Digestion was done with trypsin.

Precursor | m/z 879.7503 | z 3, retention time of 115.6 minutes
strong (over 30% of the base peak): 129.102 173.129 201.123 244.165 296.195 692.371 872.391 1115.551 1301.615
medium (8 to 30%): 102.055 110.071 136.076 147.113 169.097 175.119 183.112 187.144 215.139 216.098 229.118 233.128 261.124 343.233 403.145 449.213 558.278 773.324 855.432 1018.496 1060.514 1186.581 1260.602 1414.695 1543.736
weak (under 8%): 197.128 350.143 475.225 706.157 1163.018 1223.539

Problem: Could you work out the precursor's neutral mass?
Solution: By the relation M = (m/z − 1.00728) × 3, M is 2636.229 Da.

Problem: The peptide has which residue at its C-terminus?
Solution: Lysine (K).

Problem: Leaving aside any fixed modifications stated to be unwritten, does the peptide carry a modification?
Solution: No reportable modification.

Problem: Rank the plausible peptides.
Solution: VTITNYEGSEEIDAPYYPHDVPK [0.99]

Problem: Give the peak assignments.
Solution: y9 (1115.551); y2 (244.165); y11 (1301.615); b2 (201.123); b3-H2O (296.195); y1-H2O (129.102); a2 (173.129); internal PHDV (449.213); y10 (1186.581); y7 (855.432); imm. Y (136.076); y9(2+) (558.278); internal TI (215.139); y1 (147.113); b2-H2O (183.112); internal TI-CO (187.144); internal TN (216.098); internal PY (261.124); imm. E (102.055); y3 (343.233); y12 (1414.695); y8 (1018.496); internal PY-CO (233.128); imm. H (110.071); internal AP (169.097); internal PYYPHD (773.324); y13 (1543.736); internal ID (229.118); internal EGSE (403.145); b11 (1223.539); internal VP (197.128); internal PHD (350.143)